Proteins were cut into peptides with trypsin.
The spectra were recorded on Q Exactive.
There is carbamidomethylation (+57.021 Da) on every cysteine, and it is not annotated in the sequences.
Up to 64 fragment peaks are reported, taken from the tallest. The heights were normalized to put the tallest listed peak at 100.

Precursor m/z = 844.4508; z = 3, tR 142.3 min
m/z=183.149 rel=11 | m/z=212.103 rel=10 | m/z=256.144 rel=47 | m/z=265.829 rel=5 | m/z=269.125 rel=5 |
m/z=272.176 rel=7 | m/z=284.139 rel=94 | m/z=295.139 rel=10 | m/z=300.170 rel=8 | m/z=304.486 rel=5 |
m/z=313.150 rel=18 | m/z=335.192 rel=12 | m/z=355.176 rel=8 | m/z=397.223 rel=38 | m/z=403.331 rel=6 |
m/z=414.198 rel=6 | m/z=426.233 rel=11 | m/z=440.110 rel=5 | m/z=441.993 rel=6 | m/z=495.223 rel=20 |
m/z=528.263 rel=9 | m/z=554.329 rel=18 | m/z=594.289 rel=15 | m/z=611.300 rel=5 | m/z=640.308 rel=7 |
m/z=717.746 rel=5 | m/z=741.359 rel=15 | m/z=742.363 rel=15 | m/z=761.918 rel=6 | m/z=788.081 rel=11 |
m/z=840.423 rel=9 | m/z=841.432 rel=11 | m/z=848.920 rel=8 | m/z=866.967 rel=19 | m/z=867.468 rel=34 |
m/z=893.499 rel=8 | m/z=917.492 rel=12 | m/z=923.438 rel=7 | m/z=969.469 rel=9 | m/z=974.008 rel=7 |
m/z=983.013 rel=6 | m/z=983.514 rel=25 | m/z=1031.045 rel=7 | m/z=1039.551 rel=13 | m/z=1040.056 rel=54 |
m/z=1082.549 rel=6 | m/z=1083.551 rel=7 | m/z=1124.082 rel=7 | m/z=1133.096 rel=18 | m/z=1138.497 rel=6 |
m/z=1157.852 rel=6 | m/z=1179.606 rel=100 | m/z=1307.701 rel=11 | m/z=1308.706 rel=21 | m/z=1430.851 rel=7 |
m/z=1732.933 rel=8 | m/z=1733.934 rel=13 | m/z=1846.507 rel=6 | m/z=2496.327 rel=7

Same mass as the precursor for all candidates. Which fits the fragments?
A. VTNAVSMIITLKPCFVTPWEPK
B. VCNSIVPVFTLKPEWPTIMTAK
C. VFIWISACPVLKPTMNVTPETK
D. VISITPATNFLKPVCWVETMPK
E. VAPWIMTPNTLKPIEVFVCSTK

Answer: E
A count of matched b and y ions gives 0 for A, 0 for B, 0 for C, 0 for D and 14 for E.

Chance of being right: 99%
Fragment matches: y3 = 335.192 | y4 = 495.223 | y5 = 594.289 | y6 = 741.359 | y7 = 840.423 | y8 = 969.469 | y9 = 1082.549 | y10 = 1179.606 | y11 = 1307.701 | y15 = 1732.933 | y15²⁺ = 866.967 | y16²⁺ = 917.492 | y17²⁺ = 983.013 | y18²⁺ = 1039.551 | y17-H2O²⁺ = 974.008 | y18-NH3²⁺ = 1031.045 | y19-NH3²⁺ = 1124.082 | internal TPN-H2O = 295.139 | internal TPN = 313.150 | internal APW = 355.176 | internal PWI = 397.223 | internal TPNT = 414.198 | internal PNTL = 426.233 | internal PWIM = 528.263 | internal PNTLK = 554.329 | y15²⁺ iso1 = 867.468 | y9 iso1 = 1083.551 | y15 iso1 = 1733.934